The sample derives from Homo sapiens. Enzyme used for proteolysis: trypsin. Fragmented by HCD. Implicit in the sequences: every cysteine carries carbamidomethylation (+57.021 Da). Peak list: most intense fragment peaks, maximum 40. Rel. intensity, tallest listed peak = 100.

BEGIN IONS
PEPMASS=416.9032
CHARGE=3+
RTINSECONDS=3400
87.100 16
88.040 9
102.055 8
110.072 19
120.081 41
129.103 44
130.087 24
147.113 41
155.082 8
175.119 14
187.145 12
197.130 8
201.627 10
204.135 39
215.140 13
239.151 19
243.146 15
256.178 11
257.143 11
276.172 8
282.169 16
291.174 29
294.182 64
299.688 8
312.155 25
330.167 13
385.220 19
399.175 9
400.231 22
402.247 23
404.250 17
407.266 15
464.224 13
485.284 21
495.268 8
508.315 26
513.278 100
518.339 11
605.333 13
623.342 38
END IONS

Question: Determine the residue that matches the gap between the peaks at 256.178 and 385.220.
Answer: The interval measures 129.042 and matches glutamate (E), residue mass 129.043.

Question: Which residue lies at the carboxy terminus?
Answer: K, that is, lysine.

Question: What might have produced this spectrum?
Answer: VREQIDTLFK
Est. probability: 0.99

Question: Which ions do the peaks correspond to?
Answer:
88.040,imm D
102.055,imm E
120.081,imm F
129.103,y1-H2O
130.087,y1-NH3
147.113,y1
187.145,int. TL-CO
197.130,int. TL-H2O
204.135,y3^2
215.140,int. TL
239.151,b2-NH3
256.178,b2
257.143,b4^2
276.172,y2-H2O
294.182,y2
312.155,int. IDT-H2O
330.167,int. IDT
385.220,b3
407.266,y3
485.284,a4
495.268,b4-H2O
508.315,y4
513.278,b4
605.333,y5-H2O
623.342,y5